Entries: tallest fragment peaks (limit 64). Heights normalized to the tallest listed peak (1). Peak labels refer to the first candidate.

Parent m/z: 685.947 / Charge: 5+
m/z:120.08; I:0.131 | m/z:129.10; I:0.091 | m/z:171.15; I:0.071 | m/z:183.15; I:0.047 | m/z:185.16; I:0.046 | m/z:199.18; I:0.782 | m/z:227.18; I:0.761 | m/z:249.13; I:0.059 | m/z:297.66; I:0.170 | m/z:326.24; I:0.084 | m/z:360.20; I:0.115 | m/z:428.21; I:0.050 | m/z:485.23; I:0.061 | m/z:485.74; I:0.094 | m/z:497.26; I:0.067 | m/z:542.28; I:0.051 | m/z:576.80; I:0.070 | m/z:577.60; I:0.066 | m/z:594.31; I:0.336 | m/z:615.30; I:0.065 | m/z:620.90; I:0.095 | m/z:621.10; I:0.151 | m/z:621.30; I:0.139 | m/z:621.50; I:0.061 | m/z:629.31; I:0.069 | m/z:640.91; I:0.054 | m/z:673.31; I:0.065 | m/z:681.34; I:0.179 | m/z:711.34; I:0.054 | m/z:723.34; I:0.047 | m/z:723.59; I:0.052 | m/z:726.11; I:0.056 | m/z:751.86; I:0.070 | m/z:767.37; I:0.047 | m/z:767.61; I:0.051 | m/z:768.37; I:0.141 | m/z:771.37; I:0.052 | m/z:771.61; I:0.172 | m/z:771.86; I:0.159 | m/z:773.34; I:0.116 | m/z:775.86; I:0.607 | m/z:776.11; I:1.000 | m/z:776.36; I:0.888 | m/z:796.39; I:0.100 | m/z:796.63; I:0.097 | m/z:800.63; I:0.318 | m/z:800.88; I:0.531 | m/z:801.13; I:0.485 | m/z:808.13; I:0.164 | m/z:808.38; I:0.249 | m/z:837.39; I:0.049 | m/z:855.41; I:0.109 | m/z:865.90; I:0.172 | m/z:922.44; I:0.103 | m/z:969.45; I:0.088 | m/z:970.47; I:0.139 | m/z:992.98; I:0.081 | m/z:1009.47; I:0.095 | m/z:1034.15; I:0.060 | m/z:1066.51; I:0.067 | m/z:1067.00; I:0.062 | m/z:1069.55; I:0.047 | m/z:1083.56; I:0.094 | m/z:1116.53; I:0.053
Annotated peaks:
360.20  y(4)
497.26  y(5) +H
249.13  y(5)++
594.31  y(6) +P
297.66  y(6)++
681.34  y(7) +S
768.37  y(8) +S
855.41  y(9) +S
428.21  y(9)++
969.45  y(10) +N
485.23  y(10)++
773.34  y(15)++
837.39  y(16)++ +K
865.90  y(17)++ +G
577.60  y(17)+++
922.44  y(18)++ +I
615.30  y(18)+++
1009.47  y(19)++ +C(pam)
673.31  y(19)+++
620.90  y(29)^5
227.18  b(2) +LI
326.24  b(3) +V
199.18  a(2)
120.08  F immonium
621.10  y(29)^5 isotope
621.30  y(29)^5 2nd isotope
621.50  y(29)^5 3rd isotope
Suggested sequence: LIVPLNMRDGSVIC(pam)IGKGNEEFNSSSPHGAGR, probability 40%

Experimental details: Source organism: Akkermansia muciniphila ATCC BAA-835. Sample details: strain: MucT (ATCC BAA-835); material: cells; medium: basal medium; treatment: vehicle control; time: 12 h. Protease: trypsin. Setup: Orbitrap Exploris 480, HCD.